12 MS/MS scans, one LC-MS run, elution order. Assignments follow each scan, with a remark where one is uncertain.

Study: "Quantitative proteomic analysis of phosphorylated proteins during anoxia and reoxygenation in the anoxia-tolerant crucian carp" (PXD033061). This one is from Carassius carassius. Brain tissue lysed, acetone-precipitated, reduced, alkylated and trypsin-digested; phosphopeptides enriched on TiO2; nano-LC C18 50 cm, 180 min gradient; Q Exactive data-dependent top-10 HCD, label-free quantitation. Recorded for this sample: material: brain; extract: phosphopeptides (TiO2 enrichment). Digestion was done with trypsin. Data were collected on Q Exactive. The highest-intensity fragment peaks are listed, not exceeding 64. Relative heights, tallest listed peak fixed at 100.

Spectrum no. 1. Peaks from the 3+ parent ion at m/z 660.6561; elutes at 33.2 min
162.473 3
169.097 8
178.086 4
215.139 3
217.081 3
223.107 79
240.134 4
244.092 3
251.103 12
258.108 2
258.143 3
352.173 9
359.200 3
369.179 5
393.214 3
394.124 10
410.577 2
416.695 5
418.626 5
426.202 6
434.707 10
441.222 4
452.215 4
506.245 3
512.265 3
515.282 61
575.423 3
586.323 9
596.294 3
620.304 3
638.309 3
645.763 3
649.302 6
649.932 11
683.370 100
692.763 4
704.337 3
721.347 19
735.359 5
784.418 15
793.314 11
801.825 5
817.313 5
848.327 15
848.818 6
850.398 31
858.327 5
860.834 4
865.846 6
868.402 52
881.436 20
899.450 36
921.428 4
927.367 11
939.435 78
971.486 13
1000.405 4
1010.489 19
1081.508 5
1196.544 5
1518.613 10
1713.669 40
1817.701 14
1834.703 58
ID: PPPTSASTEAAADTPAPAAEK, 99%
Matched intensity: 55%
Peak identities: {"169.10": "PA internal", "217.08": "DT internal", "240.13": "APA internal", "258.11": "AAD internal", "258.14": "y5++", "369.18": "PAAE internal", "393.21": "b4", "441.22": "y9-H2O++", "512.27": "y11-H2O++", "515.28": "y5", "586.32": "y6", "620.30": "b7-H2O", "638.31": "b7", "683.37": "y7", "721.35": "b8-H2O", "784.42": "y8", "850.40": "b9-H2O", "868.40": "b9", "881.44": "y9-H2O", "899.45": "y9", "921.43": "b10-H2O", "939.44": "b10", "1010.49": "b11", "1081.51": "b12", "1196.54": "b13"}

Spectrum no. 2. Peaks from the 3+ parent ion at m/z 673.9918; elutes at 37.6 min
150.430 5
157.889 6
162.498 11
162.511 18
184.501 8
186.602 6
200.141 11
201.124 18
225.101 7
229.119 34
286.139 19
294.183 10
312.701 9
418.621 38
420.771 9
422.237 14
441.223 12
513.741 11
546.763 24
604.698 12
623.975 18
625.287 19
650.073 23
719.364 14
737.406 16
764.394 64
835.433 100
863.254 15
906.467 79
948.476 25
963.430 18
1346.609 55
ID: VEKPQGSGDDTAAN[+0.9840]NIQFK, 50%; VEKPQGSGDDTAANN[+0.9840]IQFK, 40%; anything else, 10%
The doubt is over which residue is modified.
Peak identities (best match): {"201.12": "a2", "229.12": "b2", "294.18": "y2", "422.24": "y3", "764.39": "y6", "835.43": "y7", "906.47": "y8"}

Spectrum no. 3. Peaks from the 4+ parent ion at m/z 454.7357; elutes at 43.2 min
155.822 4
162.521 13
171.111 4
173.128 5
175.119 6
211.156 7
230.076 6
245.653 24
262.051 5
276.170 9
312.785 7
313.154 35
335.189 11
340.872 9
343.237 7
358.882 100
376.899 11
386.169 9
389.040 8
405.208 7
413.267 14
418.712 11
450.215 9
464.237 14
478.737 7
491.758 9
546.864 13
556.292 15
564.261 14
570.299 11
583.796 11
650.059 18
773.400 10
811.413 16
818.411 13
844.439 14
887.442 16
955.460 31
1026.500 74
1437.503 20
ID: FKEINN[+0.9840]AHAILNDSTK, 50%; FKEIN[+0.9840]NAHAILNDSTK, 45%
The doubt is over which residue is modified.
Peak identities (best match): {"276.17": "b2", "335.19": "y3", "405.21": "b3", "450.22": "y4", "564.26": "y5", "570.30": "b10++", "583.80": "y11-H2O++", "773.40": "y7-NH3", "818.41": "b7", "844.44": "y8-NH3", "955.46": "b8", "1026.50": "b9"}

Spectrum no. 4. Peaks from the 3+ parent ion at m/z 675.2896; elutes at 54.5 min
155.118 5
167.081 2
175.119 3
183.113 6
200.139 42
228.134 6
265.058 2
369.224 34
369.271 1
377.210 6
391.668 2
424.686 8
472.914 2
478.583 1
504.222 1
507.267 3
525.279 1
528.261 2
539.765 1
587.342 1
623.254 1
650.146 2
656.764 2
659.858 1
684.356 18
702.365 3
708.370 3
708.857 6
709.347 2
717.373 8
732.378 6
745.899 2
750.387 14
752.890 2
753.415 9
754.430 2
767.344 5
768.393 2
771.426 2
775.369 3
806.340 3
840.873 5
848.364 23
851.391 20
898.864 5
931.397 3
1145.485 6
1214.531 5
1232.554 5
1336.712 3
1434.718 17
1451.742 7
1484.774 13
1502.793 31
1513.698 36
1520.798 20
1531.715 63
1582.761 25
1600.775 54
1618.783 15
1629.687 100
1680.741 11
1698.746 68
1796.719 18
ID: NIPS[+79.9663]PHRLT[+79.9663]PQSS[+79.9663]PPR, 65%; NIPS[+79.9663]PHRLT[+79.9663]PQS[+79.9663]SPPR, 25%
The doubt is over which residue is modified.
Peak identities (best match): {"175.12": "y1", "200.14": "a2", "228.13": "b2", "369.22": "y3", "424.69": "y7++", "525.28": "y5-H3PO4", "539.77": "b9-H3PO4++", "623.25": "y5", "750.39": "y7-H3PO4", "848.36": "y7", "898.86": "y14++", "931.40": "y8-H3PO4", "1698.75": "y14-H3PO4", "1796.72": "y14"}

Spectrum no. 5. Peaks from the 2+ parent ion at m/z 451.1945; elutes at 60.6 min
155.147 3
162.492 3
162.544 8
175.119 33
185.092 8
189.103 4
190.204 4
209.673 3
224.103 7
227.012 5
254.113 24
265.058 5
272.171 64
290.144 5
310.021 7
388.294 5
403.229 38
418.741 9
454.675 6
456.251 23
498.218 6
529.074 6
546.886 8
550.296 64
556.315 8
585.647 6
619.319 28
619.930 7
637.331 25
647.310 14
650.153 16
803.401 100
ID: S[+79.9663]PSFLDR, 98%
Matched intensity: 42%
Peak identities: {"175.12": "y1", "185.09": "PS internal", "254.11": "b3-H3PO4", "265.06": "b2", "290.14": "y2", "403.23": "y3", "550.30": "y4", "619.32": "y5-H2O", "637.33": "y5"}

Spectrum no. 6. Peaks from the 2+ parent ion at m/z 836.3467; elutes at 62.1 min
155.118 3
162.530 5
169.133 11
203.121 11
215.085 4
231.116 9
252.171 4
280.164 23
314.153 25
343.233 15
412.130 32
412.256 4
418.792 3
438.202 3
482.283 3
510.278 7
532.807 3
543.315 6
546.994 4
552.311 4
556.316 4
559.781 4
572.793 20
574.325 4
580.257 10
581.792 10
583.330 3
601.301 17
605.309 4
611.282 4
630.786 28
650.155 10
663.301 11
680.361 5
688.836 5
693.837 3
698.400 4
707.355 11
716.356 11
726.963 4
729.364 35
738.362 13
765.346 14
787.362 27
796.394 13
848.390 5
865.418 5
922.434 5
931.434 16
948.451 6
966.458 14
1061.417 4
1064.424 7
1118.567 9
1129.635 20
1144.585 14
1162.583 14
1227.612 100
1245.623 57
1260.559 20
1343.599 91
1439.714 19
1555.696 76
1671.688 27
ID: VMT[+79.9663]PVTS[+79.9663]GKTS[+79.9663]PVK, 75%; VMT[+79.9663]PVT[+79.9663]SGKTS[+79.9663]PVK, 5%; anything else, 20%
The doubt is over which residue is modified.
Peak identities (best match): {"203.12": "a2", "231.12": "b2", "314.15": "b3-H3PO4", "343.23": "y3", "412.13": "b3", "412.26": "y4-H3PO4", "510.28": "b5-H3PO4", "581.79": "y11-H3PO4++", "611.28": "y5", "630.79": "y11++", "787.36": "precursor-H3PO4++", "796.39": "y7", "865.42": "y8-H3PO4", "966.46": "y9-H3PO4", "1061.42": "b9", "1162.58": "y11-H3PO4", "1260.56": "y11", "1343.60": "y12-H3PO4", "1671.69": "precursor"}

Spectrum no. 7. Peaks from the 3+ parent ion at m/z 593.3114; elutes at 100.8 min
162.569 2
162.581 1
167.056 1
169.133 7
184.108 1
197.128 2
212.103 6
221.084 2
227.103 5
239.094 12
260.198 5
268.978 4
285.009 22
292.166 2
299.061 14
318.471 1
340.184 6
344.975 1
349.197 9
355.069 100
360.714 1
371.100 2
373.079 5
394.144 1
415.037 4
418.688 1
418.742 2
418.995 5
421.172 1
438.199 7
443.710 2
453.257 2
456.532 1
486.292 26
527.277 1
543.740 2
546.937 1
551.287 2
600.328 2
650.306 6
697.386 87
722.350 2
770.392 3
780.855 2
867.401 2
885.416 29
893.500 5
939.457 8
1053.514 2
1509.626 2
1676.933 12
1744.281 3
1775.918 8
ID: ASLHLVPS[+79.9663]PVPNPEIK, 50%; anything else, 50%
Peak identities: {"260.20": "y2", "340.18": "PEI internal", "349.20": "y6++", "438.20": "PNPE internal", "486.29": "y4", "600.33": "y5", "697.39": "y6", "867.40": "b8-H2O", "885.42": "b8", "893.50": "y8"}

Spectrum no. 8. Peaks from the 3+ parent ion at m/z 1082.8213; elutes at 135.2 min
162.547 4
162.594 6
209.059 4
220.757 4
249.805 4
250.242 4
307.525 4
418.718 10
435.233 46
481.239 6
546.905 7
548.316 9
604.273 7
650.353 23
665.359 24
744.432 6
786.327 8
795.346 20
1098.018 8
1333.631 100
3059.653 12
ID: PGPTQALS[+79.9663]PN[+0.9840]GENNNDIIPDSDGSNIIPYR, 40%; PGPTQALS[+79.9663]PNGENN[+0.9840]NDIIPDSDGSNIIPYR, 10%; PGPTQALS[+79.9663]PNGEN[+0.9840]NNDIIPDSDGSNIIPYR, 10%; anything else, 40%
Peak identities (best match): {"435.23": "y3", "481.24": "b5", "548.32": "y4", "665.36": "b7", "1333.63": "y12"}

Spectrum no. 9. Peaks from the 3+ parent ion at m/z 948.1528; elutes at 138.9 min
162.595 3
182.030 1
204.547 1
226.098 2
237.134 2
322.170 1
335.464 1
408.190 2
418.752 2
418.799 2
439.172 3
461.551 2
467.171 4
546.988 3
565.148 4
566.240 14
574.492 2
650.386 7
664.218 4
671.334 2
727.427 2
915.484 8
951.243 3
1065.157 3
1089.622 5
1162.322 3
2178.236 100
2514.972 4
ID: S[+79.9663]MEHVPPYDVVPSMRPIILVGPSLK isolated at M+1, 60%; anything else, 40%
Peak identities: {"237.13": "HV internal", "467.17": "b4-H3PO4", "565.15": "b4", "566.24": "b5-H3PO4", "664.22": "b5", "1089.62": "y20++", "2178.24": "y20"}

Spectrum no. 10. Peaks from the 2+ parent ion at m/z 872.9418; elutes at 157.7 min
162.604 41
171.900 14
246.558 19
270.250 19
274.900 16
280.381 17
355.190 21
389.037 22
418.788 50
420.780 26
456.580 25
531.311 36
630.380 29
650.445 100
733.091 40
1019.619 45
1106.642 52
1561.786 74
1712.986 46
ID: LST[+79.9663]AGESLYLVLGVDK, 50%; LS[+79.9663]TAGESLYLVLGVDK, 40%
The doubt is over which residue is modified.
Peak identities (best match): {"531.31": "y5", "630.38": "y6", "1019.62": "y9", "1106.64": "y10"}

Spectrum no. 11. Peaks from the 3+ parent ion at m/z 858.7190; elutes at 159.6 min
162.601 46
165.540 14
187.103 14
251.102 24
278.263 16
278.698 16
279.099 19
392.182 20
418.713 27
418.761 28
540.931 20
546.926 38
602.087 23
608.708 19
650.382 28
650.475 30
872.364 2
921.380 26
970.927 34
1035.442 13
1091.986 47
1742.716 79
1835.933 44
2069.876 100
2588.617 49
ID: DYIIEVVGC[+57.0215]SMPLIGDQQDEDR with a sodium ion in place of a proton (+21.982 Da) (unlocalised), 40%; anything else, 60%
Peak identities: {"251.10": "a2", "279.10": "b2", "392.18": "b3", "921.38": "y16++", "970.93": "y17++", "1035.44": "y18++", "1091.99": "y19++", "1742.72": "y15", "2069.88": "y18"}

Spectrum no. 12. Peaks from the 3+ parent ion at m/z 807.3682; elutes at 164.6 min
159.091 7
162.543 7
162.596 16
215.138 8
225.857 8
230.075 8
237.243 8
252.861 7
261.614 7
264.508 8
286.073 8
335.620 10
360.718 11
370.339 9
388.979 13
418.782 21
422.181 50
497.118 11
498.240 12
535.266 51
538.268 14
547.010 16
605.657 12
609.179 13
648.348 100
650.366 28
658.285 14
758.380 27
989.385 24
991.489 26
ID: N[+0.9840]NWELSDEPETLDDILISC[+57.0215]R, 50%; NN[+0.9840]WELSDEPETLDDILISC[+57.0215]R, 35%
The doubt is over which residue is modified.
Peak identities (best match): {"159.09": "imm. W", "215.14": "TL internal", "230.08": "b2", "422.18": "y3", "535.27": "y4", "648.35": "y5", "658.29": "b5", "989.39": "b8", "991.49": "y8"}